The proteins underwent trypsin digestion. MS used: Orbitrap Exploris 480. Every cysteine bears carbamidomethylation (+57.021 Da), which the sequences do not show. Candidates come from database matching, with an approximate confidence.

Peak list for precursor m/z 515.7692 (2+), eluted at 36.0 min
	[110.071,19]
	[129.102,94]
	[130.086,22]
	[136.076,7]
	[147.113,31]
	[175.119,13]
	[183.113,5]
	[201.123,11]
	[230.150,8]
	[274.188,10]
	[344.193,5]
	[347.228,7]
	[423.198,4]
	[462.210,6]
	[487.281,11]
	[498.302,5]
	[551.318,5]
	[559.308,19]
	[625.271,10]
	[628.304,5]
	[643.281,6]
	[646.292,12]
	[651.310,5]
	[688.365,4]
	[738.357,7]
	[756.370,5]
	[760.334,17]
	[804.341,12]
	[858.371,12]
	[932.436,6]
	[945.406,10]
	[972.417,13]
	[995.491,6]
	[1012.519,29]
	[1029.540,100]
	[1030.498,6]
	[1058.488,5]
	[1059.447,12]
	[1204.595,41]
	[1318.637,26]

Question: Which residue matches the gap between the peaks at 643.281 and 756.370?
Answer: The distance between the peaks is 113.089, which fits the residue mass of leucine or isoleucine (L/I), 113.084.

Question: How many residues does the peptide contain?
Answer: Residues: 8.

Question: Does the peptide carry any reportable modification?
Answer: No, nothing to report.

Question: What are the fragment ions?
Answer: 147.113 (y1 +K), 551.318 (y4 +YLQ), 643.281 (b5), 756.370 (b6 +L), 129.102 (y1-H2O), 130.086 (y1-NH3), 462.210 (b4-H2O), 625.271 (b5-H2O), 738.357 (b6-H2O), 201.123 (a2), 110.071 (immonium H), 136.076 (immonium Y)

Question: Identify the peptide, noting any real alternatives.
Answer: EVNHYLQK
Reliability: 99%

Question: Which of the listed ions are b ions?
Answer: b5 and b6.

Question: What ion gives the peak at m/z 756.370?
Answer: That peak, m/z 756.370, is b6: the first 6 residues (EVNHYL), charge 1+.